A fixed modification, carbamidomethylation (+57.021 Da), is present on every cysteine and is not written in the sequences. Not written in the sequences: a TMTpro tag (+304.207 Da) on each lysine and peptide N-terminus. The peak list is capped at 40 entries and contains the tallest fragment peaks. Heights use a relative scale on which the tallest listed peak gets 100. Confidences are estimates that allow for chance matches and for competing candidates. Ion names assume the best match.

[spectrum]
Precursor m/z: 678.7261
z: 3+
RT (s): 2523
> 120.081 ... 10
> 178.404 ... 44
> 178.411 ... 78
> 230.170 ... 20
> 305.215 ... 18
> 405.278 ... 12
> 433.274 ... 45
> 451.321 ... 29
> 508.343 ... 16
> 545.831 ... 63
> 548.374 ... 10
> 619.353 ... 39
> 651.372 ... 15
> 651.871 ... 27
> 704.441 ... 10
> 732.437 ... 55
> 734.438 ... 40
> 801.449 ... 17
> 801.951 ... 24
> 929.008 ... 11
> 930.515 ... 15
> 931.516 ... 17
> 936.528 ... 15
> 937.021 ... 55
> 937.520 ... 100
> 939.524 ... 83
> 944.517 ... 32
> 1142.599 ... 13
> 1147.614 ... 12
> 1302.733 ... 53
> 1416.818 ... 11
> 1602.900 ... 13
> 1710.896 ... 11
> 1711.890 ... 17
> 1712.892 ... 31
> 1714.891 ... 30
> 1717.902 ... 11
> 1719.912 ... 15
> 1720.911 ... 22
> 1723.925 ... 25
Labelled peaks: y1 451.321, y2 508.343, y4 734.438, y7 2+ 545.831, y9 1302.733, y9 2+ 651.871, y11 2+ 801.449, b1 433.274, b2 619.353, b3 732.437, b5 944.517, a1 405.278, a3 704.441, tag ion 305.215, y11 2+ M+1 801.951
Ranking: {"QWLPDVTRPEGK": "99%"}
Modifications: only the fixed ones
Calculated monoisotopic mass: 2033.1555 Da
Error: +0.5 ppm
Matched intensity: 41%
Bonds covered: 7 of 11
Taxon: Homo sapiens
Order not shown by the fragments: P4-D5, V6-R8, P9-E10

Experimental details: The sample analysed here came from Homo sapiens. Sample conditions: strain: HCT116; material: cell lysate; extract: soluble fraction after 48-58 °C heat gradient; multiplexed treatments: water control, O-acetyl-ADP-ribose, ADP-ribose, nicotinamide, NAD, AMP (1 mM each). Digestion of the proteins employed trypsin. Instrument and fragmentation method: Orbitrap Fusion Lumos, HCD.